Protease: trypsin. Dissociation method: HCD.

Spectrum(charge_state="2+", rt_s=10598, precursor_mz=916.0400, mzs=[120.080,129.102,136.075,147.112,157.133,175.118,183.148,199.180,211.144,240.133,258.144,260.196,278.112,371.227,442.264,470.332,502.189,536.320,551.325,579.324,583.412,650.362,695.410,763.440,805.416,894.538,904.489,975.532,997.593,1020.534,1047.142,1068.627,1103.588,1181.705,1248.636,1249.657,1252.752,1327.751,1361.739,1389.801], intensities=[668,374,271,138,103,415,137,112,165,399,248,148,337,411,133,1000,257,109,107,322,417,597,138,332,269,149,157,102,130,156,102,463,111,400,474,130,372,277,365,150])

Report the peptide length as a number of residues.
17 residues in total.

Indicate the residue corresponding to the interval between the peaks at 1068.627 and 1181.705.
They sit 113.078 apart, and that matches leucine or isoleucine (L/I) (residue mass 113.084).

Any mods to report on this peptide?
Affirmative: carbamylation on the N-terminus.

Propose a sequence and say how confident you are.
[Carbamyl]-TLLAHAIAGELDLPILK
Probability correct: 0.90

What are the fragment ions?
y1-H2O: 129.102
y1: 147.112
internal-LP-CO: 183.148
internal-LP: 211.144
b2-H2O: 240.133
b2: 258.144
y2: 260.196
b3: 371.227
b4: 442.264
y4: 470.332
a5: 551.325
b5: 579.324
y5: 583.412
b6: 650.362
y13²⁺: 695.410
b7: 763.440
y9: 997.593
b10: 1020.534
y10: 1068.627
y11: 1181.705
b12: 1248.636
y12: 1252.752
b13: 1361.739
y13: 1389.801

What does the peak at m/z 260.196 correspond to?
The identity of the m/z 260.196 peak is y2: the last 2 residues (LK), charge 1+.

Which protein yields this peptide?
Nuclear valosin-containing protein-like (NVL, O15381), residues 312 to 328.

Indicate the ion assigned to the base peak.
For m/z 470.332, the assignment is y4: the last 4 residues (PILK), charge 1+.